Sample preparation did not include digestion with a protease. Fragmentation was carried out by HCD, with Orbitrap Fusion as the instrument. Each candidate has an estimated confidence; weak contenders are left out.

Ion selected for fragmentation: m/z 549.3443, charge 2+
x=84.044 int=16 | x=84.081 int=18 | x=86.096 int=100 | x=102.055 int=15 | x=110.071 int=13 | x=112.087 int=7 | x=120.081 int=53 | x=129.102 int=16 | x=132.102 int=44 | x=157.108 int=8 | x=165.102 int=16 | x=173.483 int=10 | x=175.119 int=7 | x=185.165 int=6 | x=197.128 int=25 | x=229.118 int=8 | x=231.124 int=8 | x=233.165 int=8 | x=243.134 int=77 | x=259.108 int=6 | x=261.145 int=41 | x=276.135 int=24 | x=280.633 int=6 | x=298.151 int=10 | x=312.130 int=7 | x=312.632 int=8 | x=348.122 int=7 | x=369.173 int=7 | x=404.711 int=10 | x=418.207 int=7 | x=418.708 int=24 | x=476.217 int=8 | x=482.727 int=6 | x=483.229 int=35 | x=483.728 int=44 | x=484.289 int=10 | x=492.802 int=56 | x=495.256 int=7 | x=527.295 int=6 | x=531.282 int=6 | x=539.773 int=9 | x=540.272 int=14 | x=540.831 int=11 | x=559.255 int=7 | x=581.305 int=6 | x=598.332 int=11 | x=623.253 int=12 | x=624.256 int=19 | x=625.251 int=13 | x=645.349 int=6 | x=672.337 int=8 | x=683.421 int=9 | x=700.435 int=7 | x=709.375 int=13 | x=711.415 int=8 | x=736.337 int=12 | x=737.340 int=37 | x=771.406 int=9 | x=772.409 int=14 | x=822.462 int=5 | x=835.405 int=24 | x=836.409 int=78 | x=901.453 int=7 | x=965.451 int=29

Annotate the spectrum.
* 132.10 = y1+ +I
* 700.44 = y6+
* 527.30 = b4+
* 598.33 = b5+ +A
* 711.42 = b6+ +I
* 581.31 = b5-NH3+
* 683.42 = a6+
* 540.83 = parent-NH3++
* 84.04 = imm. E-H2O
* 86.10 = imm. L/I
* 102.06 = imm. E
* 112.09 = imm. R-NH3

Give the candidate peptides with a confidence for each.
RQLEAIVRI (confidence 99%)

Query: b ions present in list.
b4, b5 and b6.

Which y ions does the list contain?
y1 and y6.